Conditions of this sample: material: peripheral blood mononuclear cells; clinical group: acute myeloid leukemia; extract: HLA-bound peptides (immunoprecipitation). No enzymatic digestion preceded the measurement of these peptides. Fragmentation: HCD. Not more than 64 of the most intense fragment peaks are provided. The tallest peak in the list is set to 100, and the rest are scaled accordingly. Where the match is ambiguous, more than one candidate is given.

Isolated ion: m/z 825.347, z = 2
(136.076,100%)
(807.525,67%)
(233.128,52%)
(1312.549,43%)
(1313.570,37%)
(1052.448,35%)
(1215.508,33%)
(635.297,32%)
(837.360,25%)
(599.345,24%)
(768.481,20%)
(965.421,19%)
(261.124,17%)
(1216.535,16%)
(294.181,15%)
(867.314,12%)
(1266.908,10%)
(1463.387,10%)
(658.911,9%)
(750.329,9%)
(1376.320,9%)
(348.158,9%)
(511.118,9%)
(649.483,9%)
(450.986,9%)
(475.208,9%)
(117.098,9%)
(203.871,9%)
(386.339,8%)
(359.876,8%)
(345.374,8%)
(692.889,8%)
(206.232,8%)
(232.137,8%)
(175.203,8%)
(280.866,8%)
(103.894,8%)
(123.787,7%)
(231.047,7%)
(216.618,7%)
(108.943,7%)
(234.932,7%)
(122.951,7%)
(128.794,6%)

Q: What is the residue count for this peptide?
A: Residue count: 14.

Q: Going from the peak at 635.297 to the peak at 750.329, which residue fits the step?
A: Gap 115.032: aspartate (D), residue mass 115.027.

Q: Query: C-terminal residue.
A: R (arginine).

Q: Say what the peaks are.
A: 635.297 = y5 | 750.329 = y6 | 837.360 = y7 | 965.421 = y8 | 1052.448 = y9 | 1215.508 = y10 | 1312.549 = y11 | 348.158 = internal-SYP | 136.076 = imm. Y

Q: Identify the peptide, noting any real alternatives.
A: SSYPYSQSDQSMNR (confidence 99%)

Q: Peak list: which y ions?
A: y5, y6, y7, y8, y9, y10 and y11.

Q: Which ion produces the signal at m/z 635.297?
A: m/z 635.297 corresponds to y5, i.e. the last 5 residues (QSMNR), charge 1+.

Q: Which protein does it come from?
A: BAG family molecular chaperone regulator 4 (BAG4, O95429), residues 298 to 311.

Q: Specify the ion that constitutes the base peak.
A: The peak at m/z 136.076 comes from imm. Y, that is, the immonium ion of tyrosine.